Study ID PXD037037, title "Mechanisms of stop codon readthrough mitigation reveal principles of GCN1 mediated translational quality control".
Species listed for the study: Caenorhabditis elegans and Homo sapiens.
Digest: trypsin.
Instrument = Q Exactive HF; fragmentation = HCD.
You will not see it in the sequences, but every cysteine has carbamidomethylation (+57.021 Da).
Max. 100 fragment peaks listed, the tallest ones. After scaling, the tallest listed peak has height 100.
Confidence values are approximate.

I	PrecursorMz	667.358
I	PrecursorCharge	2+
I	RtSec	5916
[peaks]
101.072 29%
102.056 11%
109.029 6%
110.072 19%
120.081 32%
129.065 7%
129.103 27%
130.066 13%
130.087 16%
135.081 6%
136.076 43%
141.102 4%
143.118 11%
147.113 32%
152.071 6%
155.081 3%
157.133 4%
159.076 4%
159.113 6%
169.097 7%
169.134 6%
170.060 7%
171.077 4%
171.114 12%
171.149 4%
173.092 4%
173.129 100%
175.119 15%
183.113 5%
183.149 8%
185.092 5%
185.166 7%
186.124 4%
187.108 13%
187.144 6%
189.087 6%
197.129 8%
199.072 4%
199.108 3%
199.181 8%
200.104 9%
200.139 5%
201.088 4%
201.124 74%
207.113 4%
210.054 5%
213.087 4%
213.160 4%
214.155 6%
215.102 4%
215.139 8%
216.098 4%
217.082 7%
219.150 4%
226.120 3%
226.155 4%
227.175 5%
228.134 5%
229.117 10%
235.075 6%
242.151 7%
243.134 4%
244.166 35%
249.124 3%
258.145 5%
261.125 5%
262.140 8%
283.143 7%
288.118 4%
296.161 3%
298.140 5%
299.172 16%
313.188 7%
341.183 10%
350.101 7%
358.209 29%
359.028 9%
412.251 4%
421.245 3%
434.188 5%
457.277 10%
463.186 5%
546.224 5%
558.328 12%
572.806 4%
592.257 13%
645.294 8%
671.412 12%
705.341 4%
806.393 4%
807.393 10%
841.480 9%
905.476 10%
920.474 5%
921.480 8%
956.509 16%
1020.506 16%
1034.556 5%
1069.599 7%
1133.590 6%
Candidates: {"SLIDSM(ox)LTVNPK": "high"}
Modifications: oxidation on M6; Formula: C57H100N14O20S; Theoretical neutral mass: 1332.6959 Da; Intensity explained: 43%; Measured neutral mass: 1332.701 Da
Fragment ions: 147.113 y1 | 244.166 y2 | 358.209 y3 | 457.277 y4 | 558.328 y5 | 671.412 y6 | 905.476 y8 | 1020.506 y9 | 1133.590 y10 | 201.124 b2 | 129.103 y1-18 | 130.087 y1-17 | 226.155 y2-18 | 341.183 y3-17 | 841.480 y8-64 | 956.509 y9-64 | 183.113 b2-18 | 645.294 b6-18 | 173.129 a2 | 350.101 internal DSM(ox) | 463.186 internal IDSM(ox)
Apparently also in the isolation window: VAQLLTIGTGDDK [z=2] - 171.114 b2 | 262.140 y2 | 299.172 b3 | 434.188 y4 | 592.257 y6 | 705.341 y7 | 806.393 y8